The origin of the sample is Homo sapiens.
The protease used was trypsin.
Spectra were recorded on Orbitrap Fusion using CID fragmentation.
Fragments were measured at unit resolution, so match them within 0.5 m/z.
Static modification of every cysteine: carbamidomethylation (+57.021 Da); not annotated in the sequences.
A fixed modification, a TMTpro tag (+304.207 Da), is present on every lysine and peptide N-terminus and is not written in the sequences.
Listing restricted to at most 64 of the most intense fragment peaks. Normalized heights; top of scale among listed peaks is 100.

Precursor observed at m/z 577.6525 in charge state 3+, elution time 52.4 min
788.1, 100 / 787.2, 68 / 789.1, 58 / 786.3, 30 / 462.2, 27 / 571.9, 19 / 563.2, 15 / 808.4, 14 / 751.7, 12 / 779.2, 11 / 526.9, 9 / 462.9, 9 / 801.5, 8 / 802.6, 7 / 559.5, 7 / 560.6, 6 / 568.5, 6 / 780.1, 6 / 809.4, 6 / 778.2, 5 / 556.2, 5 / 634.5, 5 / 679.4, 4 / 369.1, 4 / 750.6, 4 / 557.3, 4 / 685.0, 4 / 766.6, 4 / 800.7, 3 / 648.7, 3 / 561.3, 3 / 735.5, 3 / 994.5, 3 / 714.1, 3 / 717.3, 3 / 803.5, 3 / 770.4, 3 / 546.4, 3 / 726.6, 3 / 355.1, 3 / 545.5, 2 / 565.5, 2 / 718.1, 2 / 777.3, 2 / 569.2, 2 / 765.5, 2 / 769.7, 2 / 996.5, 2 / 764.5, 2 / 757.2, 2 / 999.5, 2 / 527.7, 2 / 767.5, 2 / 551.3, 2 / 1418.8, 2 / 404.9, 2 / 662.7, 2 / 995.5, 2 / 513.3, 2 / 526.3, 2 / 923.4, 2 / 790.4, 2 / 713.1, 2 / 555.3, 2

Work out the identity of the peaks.
679.4: y6
808.4: y7
923.4: y8
994.5: y9
526.9: b4^2
634.5: b6^2
685.0: b7^2
735.5: b8^2
779.2: b9^2
462.2: y8^2 or b3^2
571.9: prec-H2O^3
809.4: y7 isotope
995.5: y9 isotope

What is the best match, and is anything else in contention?
KADETNTTSR, probability 0.99